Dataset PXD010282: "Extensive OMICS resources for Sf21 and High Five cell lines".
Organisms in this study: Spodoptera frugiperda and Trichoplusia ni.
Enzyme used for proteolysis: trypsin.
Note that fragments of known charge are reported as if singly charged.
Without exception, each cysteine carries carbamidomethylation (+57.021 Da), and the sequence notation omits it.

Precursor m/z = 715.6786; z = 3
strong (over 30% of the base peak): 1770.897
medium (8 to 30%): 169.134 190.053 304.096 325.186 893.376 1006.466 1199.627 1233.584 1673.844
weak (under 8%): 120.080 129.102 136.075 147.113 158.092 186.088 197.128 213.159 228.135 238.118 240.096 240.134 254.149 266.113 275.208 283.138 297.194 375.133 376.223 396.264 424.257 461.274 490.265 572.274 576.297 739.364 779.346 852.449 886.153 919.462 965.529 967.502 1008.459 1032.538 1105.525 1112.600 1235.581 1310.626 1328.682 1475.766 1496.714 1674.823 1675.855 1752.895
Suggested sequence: [Acetyl]-M[Oxidation]NAPPTFESFLLYDGEKK
How sure: secure
Error: +0.2 ppm; Matched intensity: 64%; From protein: DNA-directed RNA polymerase II subunit RPB11 (LOC118266972, A0A2H1WXU7); Protein positions: 1-18; Protein's organism: Spodoptera frugiperda; Residues whose order the peaks leave open: P5-F7, G15-E16
Fragment assignments: F immonium (120.080); y1-H2O (129.102); Y immonium (136.075); y1 (147.113); internal NA-CO (158.092); internal NA (186.088); b1 (190.053); b2-CH4SO (240.096); y2 (275.208); internal NAP (283.138); b2 (304.096); b3 (375.133); y4 (461.274); internal PPTFE (572.274); y5 (576.297); y6 (739.364); y7 (852.449); y8 (965.529); y9 (1112.600); y10 (1199.627); y11 (1328.682); y14 (1673.844); y15-H2O (1752.895); y15 (1770.897)